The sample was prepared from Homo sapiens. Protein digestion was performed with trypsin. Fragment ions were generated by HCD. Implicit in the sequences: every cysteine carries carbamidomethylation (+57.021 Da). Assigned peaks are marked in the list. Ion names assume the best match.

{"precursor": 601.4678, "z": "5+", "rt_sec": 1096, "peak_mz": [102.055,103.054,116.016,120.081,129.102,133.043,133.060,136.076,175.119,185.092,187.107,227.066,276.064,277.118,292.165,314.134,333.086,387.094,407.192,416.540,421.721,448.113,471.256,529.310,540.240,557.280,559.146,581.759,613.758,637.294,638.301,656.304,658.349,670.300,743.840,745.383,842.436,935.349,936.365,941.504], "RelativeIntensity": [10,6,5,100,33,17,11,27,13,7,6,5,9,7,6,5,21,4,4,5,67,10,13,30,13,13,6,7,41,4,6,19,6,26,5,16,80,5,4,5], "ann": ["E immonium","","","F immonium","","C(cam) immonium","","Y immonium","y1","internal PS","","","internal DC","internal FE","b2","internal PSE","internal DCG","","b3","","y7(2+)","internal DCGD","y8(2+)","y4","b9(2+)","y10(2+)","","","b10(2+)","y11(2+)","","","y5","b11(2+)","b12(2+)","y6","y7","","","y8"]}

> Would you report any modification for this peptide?
Yes. Modification list: oxidation on M10.

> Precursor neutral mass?
First m/z − 1.00728, then × 5: 3002.303 Da.

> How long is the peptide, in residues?
A total of 25 residues.

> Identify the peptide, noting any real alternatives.
1. YKDSAQRDDM[Oxidation]IFEDCGDVPSEPKER (high, 99%)

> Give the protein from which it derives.
Sodium/potassium-transporting ATPase subunit beta-1 (ATP1B1, P05026), residues 112 to 136.

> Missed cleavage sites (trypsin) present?
n = 3; after K2, R7 and K23.

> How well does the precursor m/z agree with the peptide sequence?
We calculate m/z 601.4677, so the error is +0.1 ppm.

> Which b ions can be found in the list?
b2, b3, b9, b10, b11 and b12.